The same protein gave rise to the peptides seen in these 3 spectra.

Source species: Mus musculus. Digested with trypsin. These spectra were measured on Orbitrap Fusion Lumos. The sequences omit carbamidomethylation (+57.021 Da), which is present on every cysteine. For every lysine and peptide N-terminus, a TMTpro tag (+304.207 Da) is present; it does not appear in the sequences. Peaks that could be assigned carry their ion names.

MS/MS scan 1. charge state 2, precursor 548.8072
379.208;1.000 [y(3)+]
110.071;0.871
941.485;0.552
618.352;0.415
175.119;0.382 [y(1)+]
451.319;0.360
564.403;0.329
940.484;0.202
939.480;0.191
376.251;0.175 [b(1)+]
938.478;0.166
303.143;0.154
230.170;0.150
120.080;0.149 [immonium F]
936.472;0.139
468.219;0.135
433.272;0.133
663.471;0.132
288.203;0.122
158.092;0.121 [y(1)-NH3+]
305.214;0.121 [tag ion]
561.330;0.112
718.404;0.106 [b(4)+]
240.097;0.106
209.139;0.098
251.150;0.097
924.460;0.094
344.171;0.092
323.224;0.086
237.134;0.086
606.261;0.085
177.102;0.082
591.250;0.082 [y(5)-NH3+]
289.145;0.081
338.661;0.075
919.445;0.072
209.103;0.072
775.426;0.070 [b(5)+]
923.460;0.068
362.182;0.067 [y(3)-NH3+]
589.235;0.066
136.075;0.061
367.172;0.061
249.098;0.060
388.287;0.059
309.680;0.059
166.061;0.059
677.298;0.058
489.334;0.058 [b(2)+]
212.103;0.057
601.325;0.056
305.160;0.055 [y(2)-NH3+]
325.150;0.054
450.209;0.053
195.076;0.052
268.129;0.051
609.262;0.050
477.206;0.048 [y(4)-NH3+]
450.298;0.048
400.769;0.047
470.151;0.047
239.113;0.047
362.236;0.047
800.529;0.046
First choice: AINDGFR (highly likely)

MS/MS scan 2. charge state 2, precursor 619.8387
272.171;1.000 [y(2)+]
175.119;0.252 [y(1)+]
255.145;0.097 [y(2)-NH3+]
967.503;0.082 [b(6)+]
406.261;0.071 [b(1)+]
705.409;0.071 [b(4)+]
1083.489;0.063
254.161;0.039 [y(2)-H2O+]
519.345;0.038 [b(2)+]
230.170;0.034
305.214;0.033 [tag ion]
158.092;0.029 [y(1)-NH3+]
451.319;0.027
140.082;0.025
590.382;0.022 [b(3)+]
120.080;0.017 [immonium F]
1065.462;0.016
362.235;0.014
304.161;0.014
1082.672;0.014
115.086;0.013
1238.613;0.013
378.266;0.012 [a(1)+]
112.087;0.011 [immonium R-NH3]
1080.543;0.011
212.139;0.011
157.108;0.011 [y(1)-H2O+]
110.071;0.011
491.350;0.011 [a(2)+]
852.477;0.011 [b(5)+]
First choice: TLADFDPR (almost certain)

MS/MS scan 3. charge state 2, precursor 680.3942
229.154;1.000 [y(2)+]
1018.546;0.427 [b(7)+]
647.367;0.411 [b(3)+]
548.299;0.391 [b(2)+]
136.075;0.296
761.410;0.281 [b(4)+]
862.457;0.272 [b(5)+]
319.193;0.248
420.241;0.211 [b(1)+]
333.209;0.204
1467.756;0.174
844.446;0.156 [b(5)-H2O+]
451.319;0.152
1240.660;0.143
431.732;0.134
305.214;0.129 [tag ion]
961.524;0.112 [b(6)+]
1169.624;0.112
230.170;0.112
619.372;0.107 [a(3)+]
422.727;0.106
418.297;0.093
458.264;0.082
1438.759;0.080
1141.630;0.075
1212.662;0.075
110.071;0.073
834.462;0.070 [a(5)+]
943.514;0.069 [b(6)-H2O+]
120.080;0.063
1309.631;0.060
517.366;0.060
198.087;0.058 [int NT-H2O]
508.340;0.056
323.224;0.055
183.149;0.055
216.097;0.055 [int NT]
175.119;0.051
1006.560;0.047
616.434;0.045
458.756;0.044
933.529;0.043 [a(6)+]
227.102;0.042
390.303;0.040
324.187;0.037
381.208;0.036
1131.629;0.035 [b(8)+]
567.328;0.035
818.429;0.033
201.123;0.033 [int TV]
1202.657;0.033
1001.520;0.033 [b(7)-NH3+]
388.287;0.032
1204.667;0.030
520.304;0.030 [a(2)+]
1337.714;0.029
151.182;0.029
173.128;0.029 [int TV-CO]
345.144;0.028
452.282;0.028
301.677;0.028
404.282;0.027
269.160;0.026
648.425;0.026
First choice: DQVNTVGIPI (almost certain)

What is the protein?
Ephrin type-A receptor 2 (Epha2, Q03145).

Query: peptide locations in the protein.
AINDGFR (830-836), TLADFDPR (884-891), DQVNTVGIPI (968-977).

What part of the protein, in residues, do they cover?
3% of the sequence (25 out of 977 residues).